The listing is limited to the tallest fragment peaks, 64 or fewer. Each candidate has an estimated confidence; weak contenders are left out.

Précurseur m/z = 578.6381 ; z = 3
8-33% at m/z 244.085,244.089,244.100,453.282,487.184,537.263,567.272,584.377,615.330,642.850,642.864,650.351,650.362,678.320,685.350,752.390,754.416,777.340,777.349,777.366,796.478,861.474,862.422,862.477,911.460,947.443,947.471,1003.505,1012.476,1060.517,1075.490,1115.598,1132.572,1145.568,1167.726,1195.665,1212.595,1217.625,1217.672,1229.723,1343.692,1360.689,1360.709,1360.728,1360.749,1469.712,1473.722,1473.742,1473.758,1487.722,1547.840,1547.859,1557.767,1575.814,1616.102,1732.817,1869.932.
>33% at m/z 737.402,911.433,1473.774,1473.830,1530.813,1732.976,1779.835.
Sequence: KQTIIPDYRNMIGQG
Conf.: 90%
Modified residues: none; Molecular formula: C75H124N22O23S; Error: -0.3 ppm; Bonds covered: 7 of 14; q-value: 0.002; Neutral mass: 1732.892 Da; Order not fixed by the main ion series: K1-I5, P6-D7, Y8-R9, Q14-G15
Matched peaks: {"584.377": "b5", "796.478": "b7", "1115.598": "b9", "615.330": "b10++", "1360.709": "b11", "1473.774": "b12", "737.402": "b12++", "1530.813": "b13", "244.089": "y3-NH3", "567.272": "y10-NH3++", "453.282": "b4-H2O", "1212.595": "b10-NH3", "1343.692": "b11-NH3", "777.340": "PDYRNM internal"}

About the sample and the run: The sample originates from Homo sapiens. Recorded for this sample: run type: fraction series; strain: IHW09023; material: HLA-homozygous B lymphoblastoid cells; medium: RPMI with 15% fetal bovine serum and sodium pyruvate; extract: HLA-DQ-bound peptides (SPVL3 antibody affinity eluate); fraction: RP-HPLC fraction 22. The workflow contained no protease digestion step. For these measurements the instrument was TripleTOF 5600.